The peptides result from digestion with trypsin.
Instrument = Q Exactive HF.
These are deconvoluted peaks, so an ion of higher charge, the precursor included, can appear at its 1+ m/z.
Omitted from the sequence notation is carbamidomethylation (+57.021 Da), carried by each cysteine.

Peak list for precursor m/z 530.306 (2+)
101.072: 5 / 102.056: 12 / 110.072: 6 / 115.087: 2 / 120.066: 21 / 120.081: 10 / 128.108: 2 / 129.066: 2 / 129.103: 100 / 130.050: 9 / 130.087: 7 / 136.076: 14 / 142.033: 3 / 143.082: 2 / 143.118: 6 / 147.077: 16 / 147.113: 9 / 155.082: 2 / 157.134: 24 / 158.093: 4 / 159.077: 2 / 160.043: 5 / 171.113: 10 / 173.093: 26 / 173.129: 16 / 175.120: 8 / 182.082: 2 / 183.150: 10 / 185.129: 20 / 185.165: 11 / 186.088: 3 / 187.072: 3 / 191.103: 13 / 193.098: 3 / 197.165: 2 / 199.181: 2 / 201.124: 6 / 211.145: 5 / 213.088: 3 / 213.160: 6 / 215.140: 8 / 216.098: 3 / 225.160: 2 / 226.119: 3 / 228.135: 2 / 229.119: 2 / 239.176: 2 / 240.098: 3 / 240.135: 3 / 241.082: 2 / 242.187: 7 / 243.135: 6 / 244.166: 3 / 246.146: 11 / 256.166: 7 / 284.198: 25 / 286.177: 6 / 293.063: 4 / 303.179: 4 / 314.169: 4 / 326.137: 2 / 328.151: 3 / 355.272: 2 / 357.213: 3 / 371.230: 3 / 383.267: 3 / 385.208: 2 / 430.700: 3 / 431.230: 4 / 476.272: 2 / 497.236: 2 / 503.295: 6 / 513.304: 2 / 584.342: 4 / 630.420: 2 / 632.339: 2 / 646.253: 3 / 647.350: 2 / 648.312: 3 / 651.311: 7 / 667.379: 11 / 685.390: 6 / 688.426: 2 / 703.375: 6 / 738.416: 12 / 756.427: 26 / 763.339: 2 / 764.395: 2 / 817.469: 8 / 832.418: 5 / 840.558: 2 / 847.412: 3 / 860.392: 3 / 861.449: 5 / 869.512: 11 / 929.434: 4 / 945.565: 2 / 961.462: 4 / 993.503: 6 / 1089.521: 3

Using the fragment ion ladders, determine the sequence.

Precursor at m/z 530.306 and 2+, hence neutral mass 1058.597 Da.

y ions: C-terminus first, starting mass water plus a proton (19.018):
y1 120.066: +101.048 = T
y2 191.103: +71.037 = A
y 476.272: +285.169 = an unassigned stretch
The last y ion falls 583.33 short of MH+, which corresponds to an unassigned stretch

b ladder, starting at 1.007 for a proton, read from the N-terminus:
b2 242.187: +241.180 = a gap that fits K + L/I (order open)
b3 371.230: +129.043 = E
b5 513.304: +142.074 = a mass that would fit A + A
b6 584.342: +71.038 = A
b7 685.390: +101.048 = T
b8 756.427: +71.037 = A
b9 869.512: +113.085 = L/I
The whole peptide (MH+ - H2O) lies 172.08 above the last b ion, matching a gap that fits A + T (order open)

Combined: [241.180]E[142.074]ATALAT. These steps give only the mass of each gap. Leu and Ile weigh the same, so both are written L.

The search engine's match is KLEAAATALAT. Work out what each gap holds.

The gap of 241.180 is KL, calculated 241.179.
The gap of 142.074 is AA, calculated 142.074.
Whole peptide: calculated 1058.597 Da, measured 1058.597.

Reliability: 0.99
Labelled peaks:
102.06	y1-H2O
120.07	y1
173.09	y2-H2O
191.10	y2
225.16	b2-NH3
242.19	b2
256.17	internal ALA
286.18	y3-H2O
314.17	internal LEA
357.21	y4-H2O
371.23	b3
385.21	internal LEAA
476.27	y5
513.30	b5
584.34	b6
667.38	b7-H2O
685.39	b7
738.42	b8-H2O
756.43	b8
869.51	b9